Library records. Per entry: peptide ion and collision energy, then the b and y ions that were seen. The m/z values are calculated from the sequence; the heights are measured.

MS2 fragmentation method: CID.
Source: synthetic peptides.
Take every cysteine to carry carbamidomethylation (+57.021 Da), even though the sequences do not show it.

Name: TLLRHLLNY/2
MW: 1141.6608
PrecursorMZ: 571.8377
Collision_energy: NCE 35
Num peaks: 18
182.081 3 y1
215.139 3 b2
296.124 13 y2
367.737 7 b6++
409.208 5 y3
424.279 14 b7++
464.772 8 y7++
481.301 100 b8++
484.324 6 b4
521.314 3 y8++
522.292 2 y4
621.383 6 b5
659.351 3 y5
734.467 19 b6
815.452 5 y6
847.551 38 b7
928.536 7 y7
961.594 3 b8

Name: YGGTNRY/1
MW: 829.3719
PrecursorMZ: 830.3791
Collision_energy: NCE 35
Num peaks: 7
338.182 2 y2
452.225 2 y3
493.204 2 b5
553.273 3 y4
610.294 3 y5
649.305 27 b6
667.316 100 y6

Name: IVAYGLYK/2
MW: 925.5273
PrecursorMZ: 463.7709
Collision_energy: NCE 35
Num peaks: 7
213.160 31 b2
284.197 4 b3
447.260 2 b4
480.282 4 y4
643.345 9 y5
714.382 100 y6
813.451 7 y7

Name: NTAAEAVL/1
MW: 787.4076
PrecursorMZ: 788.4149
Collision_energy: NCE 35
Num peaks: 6
431.250 2 y4
487.215 5 b5
502.287 2 y5
558.252 25 b6
573.324 2 y6
657.320 100 b7